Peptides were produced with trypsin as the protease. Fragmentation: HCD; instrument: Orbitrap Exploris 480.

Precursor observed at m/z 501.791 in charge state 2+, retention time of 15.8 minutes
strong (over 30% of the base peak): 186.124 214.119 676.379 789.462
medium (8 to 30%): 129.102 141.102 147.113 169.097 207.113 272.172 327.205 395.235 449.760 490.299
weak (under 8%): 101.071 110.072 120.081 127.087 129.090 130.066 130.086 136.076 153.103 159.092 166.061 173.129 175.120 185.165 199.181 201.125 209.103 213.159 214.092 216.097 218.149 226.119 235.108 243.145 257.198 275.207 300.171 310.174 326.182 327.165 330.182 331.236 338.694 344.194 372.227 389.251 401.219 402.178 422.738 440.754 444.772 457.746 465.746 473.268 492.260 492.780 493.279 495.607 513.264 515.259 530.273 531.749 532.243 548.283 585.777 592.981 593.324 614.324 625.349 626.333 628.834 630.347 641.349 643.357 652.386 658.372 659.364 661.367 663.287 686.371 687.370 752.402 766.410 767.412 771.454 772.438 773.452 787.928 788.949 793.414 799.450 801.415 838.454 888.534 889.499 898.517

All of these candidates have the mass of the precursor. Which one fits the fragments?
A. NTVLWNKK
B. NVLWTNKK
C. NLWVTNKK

Option B: NVLWTNKK. Counting the matched b and y ions gives 7 for A, 13 for B and 7 for C.

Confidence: 99%
Peak labels: y(1)-H2O 129.102, y(1)-NH3 130.086, y(1) 147.113, Imm-W 159.092, int. VL-CO 185.165, a(2) 186.124, int. VL 213.159, b(2) 214.119, int. TN 216.097, int. NK 243.145, y(2)-H2O 257.198, y(2) 275.207, int. LW 300.171, b(3)-NH3 310.174, int. TNK-H2O 326.182, b(3) 327.205, y(5)-NH3^2 330.182, y(5)^2 338.694, int. TNK 344.194, y(3)-NH3 372.227, y(3) 389.251, y(6)^2 395.235, int. LWT 401.219, int. WTN 402.178, y(7)^2 444.772, y(4)-NH3 473.268, y(4) 490.299, precursor-H2O^2 492.780, precursor-NH3^2 493.279, int. LWTN 515.259, int. WTNK 530.273, b(5) 614.324, y(5)-H2O 658.372, y(5) 676.379, y(6)-H2O 771.454, y(6)-NH3 772.438, y(6) 789.462, b(7)-H2O 838.454, y(7) 888.534